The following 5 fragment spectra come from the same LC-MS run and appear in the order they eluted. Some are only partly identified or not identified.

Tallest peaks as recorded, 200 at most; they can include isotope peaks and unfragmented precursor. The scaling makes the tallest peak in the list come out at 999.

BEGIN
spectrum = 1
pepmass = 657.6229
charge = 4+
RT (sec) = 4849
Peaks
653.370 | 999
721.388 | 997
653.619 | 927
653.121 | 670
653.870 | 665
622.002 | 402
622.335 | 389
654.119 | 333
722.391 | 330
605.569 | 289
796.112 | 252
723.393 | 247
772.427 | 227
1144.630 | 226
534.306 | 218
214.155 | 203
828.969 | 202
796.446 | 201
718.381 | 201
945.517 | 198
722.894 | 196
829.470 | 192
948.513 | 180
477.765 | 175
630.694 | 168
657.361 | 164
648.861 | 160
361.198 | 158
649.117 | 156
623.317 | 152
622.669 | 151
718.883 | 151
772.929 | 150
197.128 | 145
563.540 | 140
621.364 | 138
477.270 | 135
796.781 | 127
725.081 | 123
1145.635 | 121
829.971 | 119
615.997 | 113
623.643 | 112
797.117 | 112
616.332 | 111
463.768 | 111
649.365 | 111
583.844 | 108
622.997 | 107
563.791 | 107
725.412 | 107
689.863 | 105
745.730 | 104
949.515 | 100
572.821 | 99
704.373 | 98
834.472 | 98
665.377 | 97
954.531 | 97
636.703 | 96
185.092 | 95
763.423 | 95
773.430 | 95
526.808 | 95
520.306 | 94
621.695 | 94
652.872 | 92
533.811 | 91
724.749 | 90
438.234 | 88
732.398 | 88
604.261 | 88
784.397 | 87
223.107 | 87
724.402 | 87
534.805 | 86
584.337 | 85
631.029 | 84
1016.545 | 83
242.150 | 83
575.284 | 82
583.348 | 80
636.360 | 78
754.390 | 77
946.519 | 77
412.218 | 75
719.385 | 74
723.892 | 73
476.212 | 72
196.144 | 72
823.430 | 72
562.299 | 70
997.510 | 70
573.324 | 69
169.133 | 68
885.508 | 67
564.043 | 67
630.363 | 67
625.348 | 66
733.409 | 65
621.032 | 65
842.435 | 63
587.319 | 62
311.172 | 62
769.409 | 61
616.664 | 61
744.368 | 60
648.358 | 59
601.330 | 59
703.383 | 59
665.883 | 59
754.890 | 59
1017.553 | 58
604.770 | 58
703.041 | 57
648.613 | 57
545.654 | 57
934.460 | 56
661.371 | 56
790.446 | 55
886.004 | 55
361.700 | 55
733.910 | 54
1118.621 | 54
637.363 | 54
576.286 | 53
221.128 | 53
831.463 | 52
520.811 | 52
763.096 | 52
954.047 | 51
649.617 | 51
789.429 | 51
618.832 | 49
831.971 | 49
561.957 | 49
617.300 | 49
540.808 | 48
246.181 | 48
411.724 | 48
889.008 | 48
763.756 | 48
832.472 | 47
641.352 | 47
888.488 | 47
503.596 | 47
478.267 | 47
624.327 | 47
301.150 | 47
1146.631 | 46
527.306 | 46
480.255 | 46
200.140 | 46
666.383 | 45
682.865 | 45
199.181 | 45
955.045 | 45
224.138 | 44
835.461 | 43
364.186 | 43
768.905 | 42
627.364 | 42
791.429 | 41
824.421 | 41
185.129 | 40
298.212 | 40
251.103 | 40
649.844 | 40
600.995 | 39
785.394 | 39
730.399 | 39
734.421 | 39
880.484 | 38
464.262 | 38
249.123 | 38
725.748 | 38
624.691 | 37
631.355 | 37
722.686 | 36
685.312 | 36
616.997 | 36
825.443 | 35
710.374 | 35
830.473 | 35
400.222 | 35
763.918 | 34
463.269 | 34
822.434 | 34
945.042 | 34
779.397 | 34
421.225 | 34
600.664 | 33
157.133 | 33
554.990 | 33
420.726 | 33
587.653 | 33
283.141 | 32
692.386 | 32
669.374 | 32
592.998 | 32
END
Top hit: QIVDHKHILVN(+0.98)GKPVNIPSYQVK - 98%
Calculated monoisotopic mass: 2626.4595 Da
Bonds covered: 13 of 22
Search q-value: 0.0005
Observed mass: 2626.462 Da
Peaks accounted for: y2 = 246.181; y7 = 834.472; y8 = 948.513; y10 = 1144.630; y10²⁺ = 572.821; y12²⁺ = 665.377; y14²⁺ = 772.427; y15²⁺ = 828.969; y16²⁺ = 885.508; y19³⁺ = 724.749; y20³⁺ = 763.096; y21³⁺ = 796.112; b2 = 242.150; b6 = 721.388; b6²⁺ = 361.198; b17²⁺ = 954.047; b17³⁺ = 636.360; y14-H2O²⁺ = 763.423; b2-H2O = 224.138; b4-H2O = 438.234; b5-H2O = 575.284; b6-NH3 = 704.373; b7-H2O²⁺ = 420.726; b7-NH3²⁺ = 421.225; b8-H2O²⁺ = 477.270; b8-NH3²⁺ = 477.765; b9-H2O²⁺ = 533.811; b9-NH3²⁺ = 534.306; b10-H2O²⁺ = 583.348; b10-NH3²⁺ = 583.844; b11-NH3²⁺ = 641.352; b12-H2O²⁺ = 669.374; b16-H2O²⁺ = 888.488; b17-H2O²⁺ = 945.042; b20-H2O²⁺ = 1118.621; a2 = 214.155; precursor-H2O⁴⁺ = 653.121; precursor-NH3⁴⁺ = 653.370; internal PV-CO = 169.133; internal PS = 185.092; internal PV = 197.128; internal SY-CO = 223.107; internal SY = 251.103; internal N(+0.98)GK = 301.150; internal PVN = 311.172; internal VN(+0.98)GK = 400.222; internal NIPS = 412.218; internal PSYQ = 476.212; internal VDHK = 480.255; b6²⁺+i = 361.700; b8-NH3²⁺+i = 478.267; b9-NH3²⁺+i = 534.805; y10²⁺+i = 573.324; b5-H2O+i = 576.286; precursor-NH3⁴⁺+i = 653.619; precursor-NH3⁴⁺+2i = 653.870; precursor-NH3⁴⁺+3i = 654.119; y12²⁺+i = 665.883; y12²⁺+2i = 666.383; b6+i = 722.391; b6+2i = 723.393; b6+3i = 724.402; y19³⁺+i = 725.081; y19³⁺+2i = 725.412; y19³⁺+3i = 725.748; y14-H2O²⁺+i = 763.918; y14²⁺+i = 772.929; y14²⁺+2i = 773.430; y21³⁺+i = 796.446; y21³⁺+2i = 796.781; y21³⁺+3i = 797.117; y15²⁺+i = 829.470; y15²⁺+2i = 829.971; y15²⁺+3i = 830.473; y16²⁺+i = 886.004; y8+i = 949.515; y10+i = 1145.635; y10+2i = 1146.631

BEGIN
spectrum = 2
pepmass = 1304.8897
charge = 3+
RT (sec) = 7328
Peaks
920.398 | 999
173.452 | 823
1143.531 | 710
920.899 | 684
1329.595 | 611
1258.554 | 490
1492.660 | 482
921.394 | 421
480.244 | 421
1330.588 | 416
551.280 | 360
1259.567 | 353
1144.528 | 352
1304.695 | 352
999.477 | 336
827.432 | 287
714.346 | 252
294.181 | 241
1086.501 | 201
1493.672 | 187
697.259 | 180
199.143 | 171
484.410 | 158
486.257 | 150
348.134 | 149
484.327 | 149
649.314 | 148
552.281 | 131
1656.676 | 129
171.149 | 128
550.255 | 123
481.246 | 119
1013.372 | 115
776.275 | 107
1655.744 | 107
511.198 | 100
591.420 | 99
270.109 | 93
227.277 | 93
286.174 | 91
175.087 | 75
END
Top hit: VVSAEYLNDDKYDDDEEAWYYADGSGN(+0.98)LYAGEFK - 90%
Calculated monoisotopic mass: 3911.6486 Da
Bonds covered: 16 of 33
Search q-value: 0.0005
Protein match: Argininosuccinate lyase (ABID13_002384, A0ABV2FXI4)
Observed mass: 3911.647 Da
Peaks accounted for: y2 = 294.181; y4 = 480.244; y5 = 551.280; y6 = 714.346; y7 = 827.432; y9 = 999.477; y10 = 1086.501; y11 = 1143.531; y12 = 1258.554; y13 = 1329.595; y14 = 1492.660; y15 = 1655.744; b2 = 199.143; b3 = 286.174; b5 = 486.257; b6 = 649.314; a2 = 171.149; y4+i = 481.246; y5+i = 552.281; y11+i = 1144.528; y12+i = 1259.567; y13+i = 1330.588; y14+i = 1493.672

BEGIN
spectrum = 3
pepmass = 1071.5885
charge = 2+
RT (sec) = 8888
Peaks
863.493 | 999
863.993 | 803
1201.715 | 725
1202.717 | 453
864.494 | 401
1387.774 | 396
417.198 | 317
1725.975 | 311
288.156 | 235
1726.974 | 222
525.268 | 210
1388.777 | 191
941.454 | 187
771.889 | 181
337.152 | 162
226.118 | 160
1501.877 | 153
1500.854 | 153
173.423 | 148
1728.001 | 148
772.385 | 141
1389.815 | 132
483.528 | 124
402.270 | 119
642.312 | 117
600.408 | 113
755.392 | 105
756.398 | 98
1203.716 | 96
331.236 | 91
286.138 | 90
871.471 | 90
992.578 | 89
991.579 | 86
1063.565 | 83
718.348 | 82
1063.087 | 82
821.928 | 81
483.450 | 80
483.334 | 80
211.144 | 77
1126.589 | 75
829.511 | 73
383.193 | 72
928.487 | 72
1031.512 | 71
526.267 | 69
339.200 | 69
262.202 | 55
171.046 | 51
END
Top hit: TK(+58.01)EPGALGEPLYLDVVAALK - 40%
Observed mass: 2141.162 Da
Peaks accounted for: y3 = 331.236; y4 = 402.270; y6 = 600.408; y9 = 991.579; y11 = 1201.715; y13 = 1387.774; y14 = 1500.854; y17 = 1725.975; y17²⁺ = 863.493; b2 = 288.156; b3 = 417.198; b6 = 642.312; b7 = 755.392; b9 = 941.454; b14²⁺ = 771.889; internal PL = 211.144; internal PGA = 226.118; internal PGAL = 339.200; internal PGALGE = 525.268; internal PGALGE+i = 526.267; b7+i = 756.398; b14²⁺+i = 772.385; y17²⁺+i = 863.993; y17²⁺+2i = 864.494; y9+i = 992.578; y11+i = 1202.717; y11+2i = 1203.716; y13+i = 1388.777; y17+i = 1726.974

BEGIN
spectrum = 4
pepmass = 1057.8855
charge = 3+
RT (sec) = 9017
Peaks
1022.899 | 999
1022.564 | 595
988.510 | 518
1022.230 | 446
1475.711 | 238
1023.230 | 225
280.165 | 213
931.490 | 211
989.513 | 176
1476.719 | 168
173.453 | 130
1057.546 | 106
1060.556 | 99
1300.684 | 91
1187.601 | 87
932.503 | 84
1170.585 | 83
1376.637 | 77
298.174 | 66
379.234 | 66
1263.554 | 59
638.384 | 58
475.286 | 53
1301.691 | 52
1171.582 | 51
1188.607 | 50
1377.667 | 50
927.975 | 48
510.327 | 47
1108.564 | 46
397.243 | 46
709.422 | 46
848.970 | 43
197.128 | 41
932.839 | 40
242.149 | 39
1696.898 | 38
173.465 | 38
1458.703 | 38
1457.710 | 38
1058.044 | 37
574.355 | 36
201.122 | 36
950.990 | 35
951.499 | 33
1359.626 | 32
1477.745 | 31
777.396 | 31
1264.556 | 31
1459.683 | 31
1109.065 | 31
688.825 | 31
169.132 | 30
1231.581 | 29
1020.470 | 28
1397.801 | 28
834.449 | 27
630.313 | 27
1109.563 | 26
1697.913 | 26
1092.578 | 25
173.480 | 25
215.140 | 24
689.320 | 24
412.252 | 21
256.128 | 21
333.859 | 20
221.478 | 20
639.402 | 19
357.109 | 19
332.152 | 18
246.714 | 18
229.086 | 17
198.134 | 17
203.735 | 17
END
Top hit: VGMTQIFNEN[+0.9840]GALVPVTVLQAGPC[+58.0055]VVTQVK - 85%
Observed mass: 3170.635 Da
Peaks accounted for: y4 = 475.286; y5 = 574.355; y7 = 834.449; y8 = 931.490; y9 = 988.510; y11 = 1187.601; y12 = 1300.684; y16 = 1696.898; y16²⁺ = 848.970; b6 = 630.313; b7 = 777.396; b9 = 1020.470; b12 = 1263.554; b13 = 1376.637; b14 = 1475.711; y11-NH3 = 1170.585; b13-NH3 = 1359.626; b14-H2O = 1457.710; b14-NH3 = 1458.703; internal VP-CO = 169.132; internal VP = 197.128; internal VT = 201.122; internal QI = 242.149; internal PVT-H2O = 280.165; internal PVT = 298.174; internal VPVT = 397.243; internal VLQA = 412.252; internal PVTVL = 510.327; internal PVTVLQ = 638.384; y9+i = 989.513; y11-NH3+i = 1171.582; y11+i = 1188.607; b12+i = 1264.556; y12+i = 1301.691; b14+i = 1476.719; y16+i = 1697.913

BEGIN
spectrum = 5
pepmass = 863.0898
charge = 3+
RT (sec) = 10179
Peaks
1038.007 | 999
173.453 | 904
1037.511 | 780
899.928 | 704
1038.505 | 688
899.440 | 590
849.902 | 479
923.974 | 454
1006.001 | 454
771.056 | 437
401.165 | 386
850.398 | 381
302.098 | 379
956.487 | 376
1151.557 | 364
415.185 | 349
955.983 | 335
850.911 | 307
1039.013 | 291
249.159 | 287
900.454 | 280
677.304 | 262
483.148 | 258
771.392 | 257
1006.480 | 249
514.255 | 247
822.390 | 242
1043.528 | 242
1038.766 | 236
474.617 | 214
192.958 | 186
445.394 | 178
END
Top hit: VGEDIYIVGVDALTEAVQNVM(+15.99)EGK, carrying a sodium ion in place of a proton (+21.982 Da) at an undetermined site - 40%
Observed mass: 2586.248 Da
Peaks accounted for: y16²⁺ = 849.902; y17²⁺ = 899.440; y18²⁺ = 955.983; y19²⁺ = 1037.511; y21²⁺ = 1151.557; b4 = 401.165; b5 = 514.255; b6 = 677.304; y18-CH4SO²⁺ = 923.974; internal GED = 302.098; internal GEDI = 415.185; y16²⁺+i = 850.398; y18²⁺+i = 956.487; y19²⁺+i = 1038.007; y19²⁺+2i = 1038.505; y19²⁺+3i = 1039.013

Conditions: Conditions of this sample: material: cell lysate; treatment: vehicle (DMSO); time: 4 h. enzyme=trypsin. MS/MS acquired on Orbitrap Fusion.